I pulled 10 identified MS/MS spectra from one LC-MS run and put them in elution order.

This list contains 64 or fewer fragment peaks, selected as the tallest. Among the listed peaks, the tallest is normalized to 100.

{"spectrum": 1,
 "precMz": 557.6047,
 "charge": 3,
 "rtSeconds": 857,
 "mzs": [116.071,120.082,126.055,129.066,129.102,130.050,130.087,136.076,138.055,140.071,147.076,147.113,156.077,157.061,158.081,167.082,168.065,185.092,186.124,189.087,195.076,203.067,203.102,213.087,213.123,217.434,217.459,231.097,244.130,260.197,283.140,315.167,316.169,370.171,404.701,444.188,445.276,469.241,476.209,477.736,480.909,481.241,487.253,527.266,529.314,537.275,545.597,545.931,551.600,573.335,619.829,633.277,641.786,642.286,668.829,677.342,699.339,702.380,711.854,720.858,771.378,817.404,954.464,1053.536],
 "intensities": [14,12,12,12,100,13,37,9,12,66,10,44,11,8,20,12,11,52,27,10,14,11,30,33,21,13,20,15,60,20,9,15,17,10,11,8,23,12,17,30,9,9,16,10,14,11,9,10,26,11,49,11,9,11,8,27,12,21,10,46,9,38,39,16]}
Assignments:
- y1-H2O, 129.10
- y1-NH3, 130.09
- y1, 147.11
- internal GK, 186.12
- internal TS, 189.09
- internal SD, 203.07
- a2, 203.10
- b2-H2O, 213.09
- b2, 231.10
- y2, 260.20
- y4, 445.28
- b9-H2O(2+), 476.21
- y8(2+), 477.74
- y13(3+), 480.91
- y13(3+) 13C, 481.24
- y9(2+), 527.27
- p-H2O(3+), 551.60
- y5, 573.34
- y11(2+), 619.83
- b12-H2O(2+), 633.28
- b12(2+), 642.29
- y12-NH3(2+), 668.83
- y12(2+), 677.34
- b7-H2O, 699.34
- y6, 702.38
- y13-H2O(2+), 711.85
- y13(2+), 720.86
- y14(2+), 771.38
- y7, 817.40
- y8, 954.46
- y9, 1053.54
Shortlist:
* ETSDGKVHDEQGQLK, 99%
Order not shown by the fragments: G5-K6

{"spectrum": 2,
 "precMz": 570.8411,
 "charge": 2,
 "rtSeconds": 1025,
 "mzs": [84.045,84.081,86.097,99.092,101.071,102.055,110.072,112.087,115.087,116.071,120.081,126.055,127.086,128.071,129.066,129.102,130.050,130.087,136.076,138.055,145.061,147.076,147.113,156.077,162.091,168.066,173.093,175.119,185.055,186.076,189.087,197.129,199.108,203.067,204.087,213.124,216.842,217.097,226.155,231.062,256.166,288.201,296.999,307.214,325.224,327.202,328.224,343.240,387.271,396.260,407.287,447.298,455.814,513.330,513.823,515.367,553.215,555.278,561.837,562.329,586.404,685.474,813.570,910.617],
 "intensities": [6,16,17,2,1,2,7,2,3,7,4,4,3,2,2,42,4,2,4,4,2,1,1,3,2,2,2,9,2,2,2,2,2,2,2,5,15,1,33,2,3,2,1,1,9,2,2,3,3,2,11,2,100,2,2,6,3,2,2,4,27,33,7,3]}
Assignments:
- K-NH3 immonium, 84.08
- L/I immonium, 86.10
- R-NH3 immonium, 112.09
- y1, 175.12
- a2, 203.07
- internal PK, 226.16
- b2, 231.06
- y2, 288.20
- internal PKV, 325.22
- y6(2+), 343.24
- y3, 387.27
- internal PKVA, 396.26
- y7(2+), 407.29
- y8-NH3(2+), 447.30
- y8(2+), 455.81
- y9(2+), 513.33
- y4, 515.37
- b5, 555.28
- p-H2O(2+), 561.84
- p-NH3(2+), 562.33
- y5, 586.40
- y6, 685.47
- y7, 813.57
- y8, 910.62
Shortlist:
* DDPKVAKVLR, 99%
Order not shown by the fragments: none

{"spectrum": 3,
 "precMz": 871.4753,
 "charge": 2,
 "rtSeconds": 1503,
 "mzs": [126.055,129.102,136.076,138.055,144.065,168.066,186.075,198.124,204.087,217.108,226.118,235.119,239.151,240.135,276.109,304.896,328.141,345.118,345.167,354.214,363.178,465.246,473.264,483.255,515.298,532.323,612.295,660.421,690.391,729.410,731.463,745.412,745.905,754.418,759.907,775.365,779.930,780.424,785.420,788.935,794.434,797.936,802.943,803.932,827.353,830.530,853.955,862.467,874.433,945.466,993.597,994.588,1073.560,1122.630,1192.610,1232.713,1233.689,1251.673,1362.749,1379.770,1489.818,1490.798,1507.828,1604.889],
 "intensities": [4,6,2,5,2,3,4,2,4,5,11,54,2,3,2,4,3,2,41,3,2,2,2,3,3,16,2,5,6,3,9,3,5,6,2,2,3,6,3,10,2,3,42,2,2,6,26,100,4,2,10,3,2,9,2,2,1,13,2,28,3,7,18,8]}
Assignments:
- Y immonium, 136.08
- internal PQ-CO, 198.12
- b2-H2O, 217.11
- internal PQ, 226.12
- b2, 235.12
- b3-H2O, 345.17
- internal PQK, 354.21
- b3, 363.18
- b4-H2O, 473.26
- internal PQKE, 483.26
- y4-NH3, 515.30
- y4, 532.32
- internal PQKEE, 612.30
- y5, 660.42
- y11(2+), 690.39
- y6, 731.46
- y12-H2O(2+), 745.41
- y12-NH3(2+), 745.91
- y12(2+), 754.42
- internal PQKEEY, 775.37
- b13-H2O(2+), 779.93
- b13-NH3(2+), 780.42
- b13(2+), 788.94
- y13-NH3(2+), 794.43
- y13(2+), 802.94
- y7, 830.53
- p-H2O(2+), 862.47
- y8, 993.60
- y9, 1122.63
- b10-H2O, 1192.61
- y10, 1251.67
- y11-NH3, 1362.75
- y11, 1379.77
- y12-H2O, 1489.82
- y12-NH3, 1490.80
- y12, 1507.83
- y13, 1604.89
Shortlist:
* HPQKEEYVAKPLRF, 99%
Order not shown by the fragments: P11-R13

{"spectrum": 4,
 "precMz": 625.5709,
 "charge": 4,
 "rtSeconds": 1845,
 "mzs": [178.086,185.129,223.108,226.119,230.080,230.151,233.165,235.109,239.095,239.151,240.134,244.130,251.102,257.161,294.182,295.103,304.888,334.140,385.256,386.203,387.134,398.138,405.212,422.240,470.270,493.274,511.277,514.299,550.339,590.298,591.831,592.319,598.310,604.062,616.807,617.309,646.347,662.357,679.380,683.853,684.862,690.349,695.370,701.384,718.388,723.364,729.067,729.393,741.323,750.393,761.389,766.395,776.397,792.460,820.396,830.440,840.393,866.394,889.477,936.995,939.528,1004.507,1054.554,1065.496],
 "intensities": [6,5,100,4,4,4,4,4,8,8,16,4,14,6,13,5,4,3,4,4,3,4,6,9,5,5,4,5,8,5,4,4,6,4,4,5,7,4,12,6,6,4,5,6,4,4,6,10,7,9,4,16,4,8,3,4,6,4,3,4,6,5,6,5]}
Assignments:
- a2, 223.11
- internal TK, 230.15
- internal YA, 235.11
- internal DK, 244.13
- b2, 251.10
- internal KQ, 257.16
- y2, 294.18
- b3-CH4SO, 334.14
- internal KQK, 385.26
- internal EKQ, 386.20
- b3, 398.14
- y3-NH3, 405.21
- y3, 422.24
- y7(2+), 470.27
- internal EKQK, 514.30
- y4, 550.34
- y9(2+), 591.83
- y5-NH3, 662.36
- y5, 679.38
- y11(2+), 684.86
- y17(3+), 701.38
- b12(2+), 723.36
- b6, 741.32
- y18(3+), 750.39
- y12(2+), 766.40
- b7-CH4SO, 776.40
- y6, 792.46
- y13(2+), 830.44
- b7, 840.39
- y15(2+), 937.00
- y7, 939.53
- y8, 1054.55
Shortlist:
* SYM[+15.9949]TKNVKYADKDFLEKQKF, 99%
Order not shown by the fragments: S1-Y2, T4-K5, A10-D11, K19-F20

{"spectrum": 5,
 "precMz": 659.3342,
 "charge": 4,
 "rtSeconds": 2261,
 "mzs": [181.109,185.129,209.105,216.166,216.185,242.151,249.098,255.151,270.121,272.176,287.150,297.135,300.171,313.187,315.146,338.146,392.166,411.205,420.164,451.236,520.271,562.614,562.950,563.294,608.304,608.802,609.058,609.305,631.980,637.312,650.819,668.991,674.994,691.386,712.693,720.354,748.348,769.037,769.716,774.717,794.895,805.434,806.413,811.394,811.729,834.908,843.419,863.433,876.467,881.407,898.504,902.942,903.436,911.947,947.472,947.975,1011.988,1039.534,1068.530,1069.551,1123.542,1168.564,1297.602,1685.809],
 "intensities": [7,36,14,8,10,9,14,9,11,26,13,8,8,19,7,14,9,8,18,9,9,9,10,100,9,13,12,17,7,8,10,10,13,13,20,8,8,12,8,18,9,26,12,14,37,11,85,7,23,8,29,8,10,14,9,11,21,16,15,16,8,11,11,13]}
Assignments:
- internal AH-CO, 181.11
- b2, 185.13
- internal AH, 209.11
- internal LQ, 242.15
- internal WI-CO, 272.18
- internal QW-CO, 287.15
- internal WI, 300.17
- b3, 313.19
- internal QW, 315.15
- internal EAH, 338.15
- y8(2+), 520.27
- y13(3+), 562.61
- y13(3+) 13C, 562.95
- y4, 563.29
- y14(3+), 608.30
- y15(3+), 631.98
- y16(3+), 674.99
- y5, 691.39
- y17(3+), 712.69
- y18(3+), 774.72
- y12(2+), 794.90
- y6, 805.43
- y13-NH3(2+), 834.91
- y13(2+), 843.42
- y7, 876.47
- y14-H2O(2+), 902.94
- y14-NH3(2+), 903.44
- y14(2+), 911.95
- y15(2+), 947.47
- y15(2+) 13C, 947.98
- y16(2+), 1011.99
- y8, 1039.53
- y17(2+), 1068.53
- y9, 1168.56
Shortlist:
* ALQWIEAHPYKEEYANKPQRY, 99%
Order not shown by the fragments: A1-L2, Y10-E12, P18-Y21

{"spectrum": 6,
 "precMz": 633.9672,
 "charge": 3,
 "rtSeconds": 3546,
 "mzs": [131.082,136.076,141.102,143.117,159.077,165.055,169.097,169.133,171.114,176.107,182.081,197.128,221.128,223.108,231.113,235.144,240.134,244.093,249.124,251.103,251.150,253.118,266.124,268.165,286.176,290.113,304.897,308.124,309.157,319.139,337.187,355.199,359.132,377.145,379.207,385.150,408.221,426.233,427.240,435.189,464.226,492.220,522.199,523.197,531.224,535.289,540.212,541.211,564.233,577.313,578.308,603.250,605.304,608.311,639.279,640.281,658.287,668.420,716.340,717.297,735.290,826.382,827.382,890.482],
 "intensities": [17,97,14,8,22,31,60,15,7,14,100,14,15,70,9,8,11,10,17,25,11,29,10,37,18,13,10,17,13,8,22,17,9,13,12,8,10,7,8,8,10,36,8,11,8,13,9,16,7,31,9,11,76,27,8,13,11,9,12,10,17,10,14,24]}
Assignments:
- y2-H2O, 171.11
- a2, 221.13
- b2-H2O, 231.11
- b2, 249.12
- y3-H2O, 268.17
- y3, 286.18
- b4, 435.19
- b5, 564.23
- b7-H2O, 717.30
- b7, 735.29
- y16(2+), 826.38
- y9, 890.48
Shortlist:
* FTADENGFQPEGAHLPVA, 90%
Order not shown by the fragments: F1-T2, A3-D4, N6-G7, F8-Q9, P10-L15, P16-A18

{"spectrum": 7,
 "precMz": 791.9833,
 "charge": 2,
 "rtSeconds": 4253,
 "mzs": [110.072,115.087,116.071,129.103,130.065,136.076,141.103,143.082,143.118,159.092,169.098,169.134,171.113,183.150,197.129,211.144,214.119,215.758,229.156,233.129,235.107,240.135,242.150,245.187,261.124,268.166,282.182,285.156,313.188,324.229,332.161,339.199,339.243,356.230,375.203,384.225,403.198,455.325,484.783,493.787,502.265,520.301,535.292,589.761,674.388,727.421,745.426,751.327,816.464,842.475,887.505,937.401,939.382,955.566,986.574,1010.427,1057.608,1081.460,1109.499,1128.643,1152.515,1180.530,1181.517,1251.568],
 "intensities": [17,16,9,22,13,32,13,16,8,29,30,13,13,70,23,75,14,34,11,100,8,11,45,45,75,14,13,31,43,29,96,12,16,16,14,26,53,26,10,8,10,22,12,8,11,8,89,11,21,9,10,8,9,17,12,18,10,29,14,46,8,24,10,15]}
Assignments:
- Y immonium, 136.08
- a2, 143.12
- b2, 171.11
- internal AAA, 214.12
- internal AAP, 240.14
- b3, 242.15
- y2, 245.19
- internal APL, 282.18
- b4, 313.19
- internal PLL, 324.23
- y4, 455.33
- b10-H2O(2+), 484.78
- b10(2+), 493.79
- b11-H2O(2+), 520.30
- internal PLKYTA, 674.39
- b10, 986.57
- b11, 1057.61
- b12, 1128.64
Shortlist:
* AVAAPLKYTAAAPLLL, 90%
Order not shown by the fragments: A1-V2, P5-A10, P13-L14

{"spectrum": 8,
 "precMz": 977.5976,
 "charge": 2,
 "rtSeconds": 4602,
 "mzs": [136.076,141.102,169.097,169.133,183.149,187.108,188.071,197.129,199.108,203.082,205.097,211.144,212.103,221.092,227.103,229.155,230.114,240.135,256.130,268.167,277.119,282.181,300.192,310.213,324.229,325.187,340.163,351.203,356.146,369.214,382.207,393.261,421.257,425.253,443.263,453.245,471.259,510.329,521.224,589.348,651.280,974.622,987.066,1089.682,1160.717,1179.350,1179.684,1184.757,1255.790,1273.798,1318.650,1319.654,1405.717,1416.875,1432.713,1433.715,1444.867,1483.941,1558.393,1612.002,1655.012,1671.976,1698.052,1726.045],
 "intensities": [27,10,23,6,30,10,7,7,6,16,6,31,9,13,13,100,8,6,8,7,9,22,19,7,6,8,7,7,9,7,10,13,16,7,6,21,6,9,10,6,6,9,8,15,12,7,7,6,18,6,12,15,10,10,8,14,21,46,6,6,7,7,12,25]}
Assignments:
- y2-H2O, 211.14
- b3-H2O, 212.10
- y2, 229.16
- b3, 230.11
- internal AAP, 240.14
- y3-H2O, 282.18
- y3, 300.19
- internal PLL, 324.23
- b4-H2O, 325.19
- b5-H2O, 382.21
- a6, 443.26
- b6-H2O, 453.25
- b6, 471.26
- y5, 510.33
- y11, 1089.68
- y12, 1160.72
- y13, 1273.80
- a16, 1416.88
- b16, 1444.87
- y15, 1483.94
- y17, 1612.00
- b18, 1655.01
- a19, 1698.05
- b19, 1726.05
Shortlist:
* GATIGAPLLAPRLAAAPIAPL, 90%
Order not shown by the fragments: G1-T3, G5-A6, P7-L8, P11-A16, P17-I18, P20-L21

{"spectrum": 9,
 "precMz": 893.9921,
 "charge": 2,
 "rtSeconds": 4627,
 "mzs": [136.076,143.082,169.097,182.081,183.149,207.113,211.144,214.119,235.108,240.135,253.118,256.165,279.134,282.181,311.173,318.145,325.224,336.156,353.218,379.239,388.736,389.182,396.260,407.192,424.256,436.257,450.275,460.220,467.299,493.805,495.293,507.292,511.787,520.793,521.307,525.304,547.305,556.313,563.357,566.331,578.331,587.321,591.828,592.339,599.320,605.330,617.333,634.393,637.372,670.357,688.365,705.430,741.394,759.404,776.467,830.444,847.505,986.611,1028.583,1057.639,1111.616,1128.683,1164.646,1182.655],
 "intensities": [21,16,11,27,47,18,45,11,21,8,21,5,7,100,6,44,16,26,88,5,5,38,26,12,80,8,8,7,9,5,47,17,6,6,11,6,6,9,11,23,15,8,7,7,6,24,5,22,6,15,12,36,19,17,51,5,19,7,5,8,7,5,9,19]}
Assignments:
- Y immonium, 136.08
- y1, 182.08
- a2, 207.11
- internal AAA, 214.12
- b2, 235.11
- internal AAP, 240.14
- y2, 253.12
- internal LAA, 256.17
- internal APL, 282.18
- internal AAAP, 311.17
- b3-H2O, 318.15
- b3, 336.16
- internal APLA, 353.22
- b4-H2O, 389.18
- b4, 407.19
- internal PLAAA, 424.26
- internal PLAAP, 450.28
- internal PLAAAP, 521.31
- internal PLAAPL, 563.36
- b6-H2O, 599.32
- y6, 605.33
- b6, 617.33
- b7-H2O, 670.36
- b7, 688.37
- b8-H2O, 741.39
- b8, 759.40
- y11, 1028.58
- b12, 1111.62
- b13-H2O, 1164.65
- b13, 1182.66
Shortlist:
* AYTAPLAAPLAAAPIAAAY, 99%
Order not shown by the fragments: A1-Y2, P5-L6, P9-A12, P14-A17

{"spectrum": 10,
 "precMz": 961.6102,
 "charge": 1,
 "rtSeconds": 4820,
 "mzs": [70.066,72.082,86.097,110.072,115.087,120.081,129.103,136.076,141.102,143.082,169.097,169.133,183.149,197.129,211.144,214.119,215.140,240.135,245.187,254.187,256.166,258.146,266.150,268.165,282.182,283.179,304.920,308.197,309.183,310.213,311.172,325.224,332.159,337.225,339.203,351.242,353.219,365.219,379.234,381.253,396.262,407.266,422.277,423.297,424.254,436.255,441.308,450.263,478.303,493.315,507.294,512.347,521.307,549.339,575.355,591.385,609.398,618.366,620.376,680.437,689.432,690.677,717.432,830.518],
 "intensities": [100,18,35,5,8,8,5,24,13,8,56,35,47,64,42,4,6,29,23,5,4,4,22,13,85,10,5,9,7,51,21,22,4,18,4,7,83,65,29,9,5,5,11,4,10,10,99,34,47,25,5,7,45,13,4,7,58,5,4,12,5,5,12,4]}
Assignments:
- P immonium, 70.07
- V immonium, 72.08
- L/I immonium, 86.10
- internal AA-CO, 115.09
- internal AP-CO, 141.10
- internal AA, 143.08
- internal AP, 169.10
- internal PV-CO, 169.13
- a2, 183.15
- internal PV, 197.13
- b2, 211.14
- internal AAP, 240.14
- y2, 245.19
- a3, 254.19
- internal IAA, 256.17
- internal PAP, 266.15
- internal APV, 268.17
- b3, 282.18
- internal PVL, 310.21
- internal AAPA, 311.17
- a4, 325.22
- b4, 353.22
- internal PAPV, 365.22
- internal APVL, 381.25
- y4-H2O, 423.30
- y4, 441.31
- internal PAPVL, 478.30
- a6, 493.32
- y5, 512.35
- b6, 521.31
- y6, 609.40
- b7, 618.37
- y7, 680.44
- a8, 689.43
- b8, 717.43
- b9, 830.52
Shortlist:
* PIAAPAPVLL, 99%
Order not shown by the fragments: P1-I2

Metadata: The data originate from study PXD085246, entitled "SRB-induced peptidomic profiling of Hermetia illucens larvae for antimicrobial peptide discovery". The sample is from Hermetia illucens. Sample details: material: whole larvae; time: fifth-instar larvae, 24 h after challenge; treatment: untreated control; extract: 8 M urea lysate, ultrafiltration filtrate (peptides). No enzymatic digestion preceded the measurement of these peptides. Precursors were fragmented using HCD; instrument: Q Exactive HF-X.